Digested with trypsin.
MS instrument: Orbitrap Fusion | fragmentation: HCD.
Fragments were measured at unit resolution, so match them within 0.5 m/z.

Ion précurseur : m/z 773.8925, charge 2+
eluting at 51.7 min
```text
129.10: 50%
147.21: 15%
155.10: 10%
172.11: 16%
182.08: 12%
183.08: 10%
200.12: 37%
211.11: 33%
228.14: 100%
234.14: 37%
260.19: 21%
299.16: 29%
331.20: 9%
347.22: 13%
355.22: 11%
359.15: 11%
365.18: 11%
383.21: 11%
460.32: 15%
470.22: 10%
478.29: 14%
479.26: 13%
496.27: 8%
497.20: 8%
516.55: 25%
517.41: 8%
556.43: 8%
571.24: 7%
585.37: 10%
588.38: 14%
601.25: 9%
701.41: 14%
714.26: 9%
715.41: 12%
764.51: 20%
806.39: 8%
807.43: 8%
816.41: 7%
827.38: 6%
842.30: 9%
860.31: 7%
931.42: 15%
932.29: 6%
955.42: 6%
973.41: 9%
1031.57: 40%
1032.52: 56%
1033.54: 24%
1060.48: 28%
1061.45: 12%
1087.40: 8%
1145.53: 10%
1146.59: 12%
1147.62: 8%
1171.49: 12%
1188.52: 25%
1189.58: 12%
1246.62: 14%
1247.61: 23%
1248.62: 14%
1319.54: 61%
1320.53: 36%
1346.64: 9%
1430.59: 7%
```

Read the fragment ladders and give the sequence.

Taking the precursor at m/z 773.8925 with its charge of 2+, we get a neutral mass of 1545.770 Da.

The y ions, taken from the C-terminus, build up from water plus a proton (19.018):
y2 234.14: +215.12 = maybe K/Q + S, or N + T; order not shown
y3 347.22: +113.08 = L/I
y4 460.32: +113.10 = L/I
y5 588.38: +128.06 = K/Q
y6 701.41: +113.03 = L/I
y7 816.41: +115.00 = D
y8 931.42: +115.01 = D
y9 1060.48: +129.06 = E
y10 1188.52: +128.04 = K/Q
y11 1319.54: +131.02 = M
How far from the last y ion to MH+? 227.24 = maybe A + R, or K/Q + V, or L/I + N; order not shown

b ladder as read from the N-terminus, with a proton (1.007) as the base:
b2 228.14: +227.13 = maybe A + R, or K/Q + V, or L/I + N; order not shown
b3 359.15: +131.01 = M
b? 1087.40: +728.25 = a gap, left open

Together the steps give [227.13 Da]M(K/Q)EDDL(K/Q)LL[215.12 Da], with each open stretch written as its mass. Leu and Ile weigh the same, so both are written L.

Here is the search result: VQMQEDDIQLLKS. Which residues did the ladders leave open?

227.13: VQ, 227.127 by calculation
215.12: KS, 215.127 by calculation
Peptide mass: 1545.771 Da (calculated).

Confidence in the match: confident
Fragment assignments: 200.12 (a2); 211.11 (b2-NH3); 228.14 (b2); 234.14 (y2); 331.20 (a3); 347.22 (y3); 359.15 (b3); 460.32 (y4); 470.22 (b4-NH3); 571.24 (y5-NH3); 588.38 (y5); 701.41 (y6); 714.26 (b6-NH3); 715.41 (y12-H2O 2+); 816.41 (y7); 931.42 (y8); 932.29 (y8 isotope); 1060.48 (y9); 1061.45 (y9 isotope); 1087.40 (b9); 1188.52 (y10); 1189.58 (y10 isotope); 1319.54 (y11); 1320.53 (y11 isotope); 1430.59 (y12-NH3)